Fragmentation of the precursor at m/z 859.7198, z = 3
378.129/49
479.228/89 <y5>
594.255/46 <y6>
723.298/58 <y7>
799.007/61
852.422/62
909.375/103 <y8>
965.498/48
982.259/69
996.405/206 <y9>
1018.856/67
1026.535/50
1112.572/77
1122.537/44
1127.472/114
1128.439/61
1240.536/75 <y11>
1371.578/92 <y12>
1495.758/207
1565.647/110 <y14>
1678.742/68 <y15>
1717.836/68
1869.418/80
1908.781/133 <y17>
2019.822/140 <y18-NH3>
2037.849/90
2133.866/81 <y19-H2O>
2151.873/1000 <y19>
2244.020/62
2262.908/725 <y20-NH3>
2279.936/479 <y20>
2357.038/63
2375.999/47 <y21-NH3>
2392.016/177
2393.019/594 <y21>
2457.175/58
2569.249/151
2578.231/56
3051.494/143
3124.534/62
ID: ALLQDQDDLGHMLMSWEDSGGMK
Est. probability: 0.99
Chemical formula: C108H169N29O38S3; Precursor error: +1.2 ppm; Matched intensity: 68%; Bonds covered: 13 of 22; Protein: peptidyl-tRNA hydrolase (NEMVEDRAFT_v1g192648, A7SR90); Position in protein: 130-152; Species: Nematostella vectensis

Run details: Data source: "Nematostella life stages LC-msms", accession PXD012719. The sample originates from Nematostella vectensis. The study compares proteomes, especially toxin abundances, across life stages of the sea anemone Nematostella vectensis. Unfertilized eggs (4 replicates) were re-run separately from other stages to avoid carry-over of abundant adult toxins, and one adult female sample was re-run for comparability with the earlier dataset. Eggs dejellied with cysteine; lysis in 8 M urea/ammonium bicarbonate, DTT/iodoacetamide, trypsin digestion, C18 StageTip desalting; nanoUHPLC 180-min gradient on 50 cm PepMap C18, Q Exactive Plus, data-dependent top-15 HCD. Proteins were subjected to digestion with trypsin. These are deconvoluted peaks, so an ion of higher charge, the precursor included, can appear at its 1+ m/z.